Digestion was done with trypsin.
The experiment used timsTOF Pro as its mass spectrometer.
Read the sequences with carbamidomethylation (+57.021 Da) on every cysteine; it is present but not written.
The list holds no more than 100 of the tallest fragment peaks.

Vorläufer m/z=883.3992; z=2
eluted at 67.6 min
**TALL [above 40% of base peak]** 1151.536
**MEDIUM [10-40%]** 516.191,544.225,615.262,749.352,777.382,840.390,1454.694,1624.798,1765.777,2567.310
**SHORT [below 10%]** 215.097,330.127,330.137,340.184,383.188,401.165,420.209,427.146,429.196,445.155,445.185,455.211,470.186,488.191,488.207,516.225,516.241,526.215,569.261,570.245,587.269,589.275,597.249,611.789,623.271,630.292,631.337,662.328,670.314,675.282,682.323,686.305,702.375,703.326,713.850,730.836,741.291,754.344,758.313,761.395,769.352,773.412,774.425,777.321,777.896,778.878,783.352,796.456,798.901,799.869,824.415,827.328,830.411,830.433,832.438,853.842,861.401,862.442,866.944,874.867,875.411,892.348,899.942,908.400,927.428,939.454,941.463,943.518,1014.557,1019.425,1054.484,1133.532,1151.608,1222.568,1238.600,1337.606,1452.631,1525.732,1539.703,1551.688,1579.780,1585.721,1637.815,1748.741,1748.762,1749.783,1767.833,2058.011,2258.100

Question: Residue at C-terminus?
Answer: Lysine, symbol K.

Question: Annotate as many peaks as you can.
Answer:
* 682.323 = y(5)
* 769.352 = y(6)
* 840.390 = y(7)
* 939.454 = y(8)
* 1054.484 = y(9)
* 1151.536 = y(10)
* 1222.568 = y(11)
* 611.789 = y(11)++
* 1337.606 = y(12)
* 1452.631 = y(13)
* 1551.688 = y(14)
* 429.196 = b(4)
* 544.225 = b(5)
* 615.262 = b(6)
* 827.328 = b(8)
* 1133.532 = y(10)-H2O
* 526.215 = b(5)-H2O
* 597.249 = b(6)-H2O
* 908.400 = b(9)-H2O
* 516.225 = a(5)
* 587.269 = a(6)
* 1765.777 = precursor
* 330.127 = DVD internal
* 383.188 = APDV internal
* 401.165 = VDDA internal
* 445.155 = DVDD internal

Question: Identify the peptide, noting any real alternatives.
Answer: VDVDDAPDVASFCDIK
ID confidence: confident
Other contenders: none found